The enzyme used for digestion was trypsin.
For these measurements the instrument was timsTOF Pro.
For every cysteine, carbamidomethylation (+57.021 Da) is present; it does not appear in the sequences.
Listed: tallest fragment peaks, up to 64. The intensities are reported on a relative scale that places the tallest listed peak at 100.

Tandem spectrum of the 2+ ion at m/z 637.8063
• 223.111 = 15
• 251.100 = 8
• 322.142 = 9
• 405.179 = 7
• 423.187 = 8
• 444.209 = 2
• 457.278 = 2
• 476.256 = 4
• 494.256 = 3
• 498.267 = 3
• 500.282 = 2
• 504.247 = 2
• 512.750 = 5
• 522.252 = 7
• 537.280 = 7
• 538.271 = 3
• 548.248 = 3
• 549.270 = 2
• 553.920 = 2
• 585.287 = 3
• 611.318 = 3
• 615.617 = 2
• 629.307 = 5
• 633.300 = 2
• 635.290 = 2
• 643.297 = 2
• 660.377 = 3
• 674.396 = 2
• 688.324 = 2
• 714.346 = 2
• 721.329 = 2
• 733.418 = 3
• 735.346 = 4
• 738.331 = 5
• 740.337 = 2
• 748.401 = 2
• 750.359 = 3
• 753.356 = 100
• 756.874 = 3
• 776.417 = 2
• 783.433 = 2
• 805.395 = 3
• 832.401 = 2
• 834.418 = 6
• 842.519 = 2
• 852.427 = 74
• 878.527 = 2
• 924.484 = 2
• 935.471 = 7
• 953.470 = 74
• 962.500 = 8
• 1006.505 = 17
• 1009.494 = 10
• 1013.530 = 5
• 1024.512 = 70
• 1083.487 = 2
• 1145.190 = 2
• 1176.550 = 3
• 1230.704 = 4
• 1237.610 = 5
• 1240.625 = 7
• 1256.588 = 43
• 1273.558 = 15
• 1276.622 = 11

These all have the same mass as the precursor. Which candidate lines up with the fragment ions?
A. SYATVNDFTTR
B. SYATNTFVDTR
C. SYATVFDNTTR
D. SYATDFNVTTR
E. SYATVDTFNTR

E; SYATVDTFNTR. Matching the b and y ions to the spectrum gives 9 for A, 7 for B, 9 for C, 7 for D and 11 for E.

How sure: high
Assignments: 753.36 = y6 | 953.47 = y8 | 852.43 = y7 | 1024.51 = y9 | 1006.51 = y9-H2O | 223.11 = a2 | 322.14 = b3 | 251.10 = b2 | 423.19 = b4 | 537.28 = y4 | 405.18 = b4-H2O | 522.25 = b5 | 935.47 = y8-H2O | 834.42 = y7-H2O | 512.75 = y9++ | 738.33 = b7 | 735.35 = y6-H2O | 585.29 = y10-H2O++ | 504.25 = b5-H2O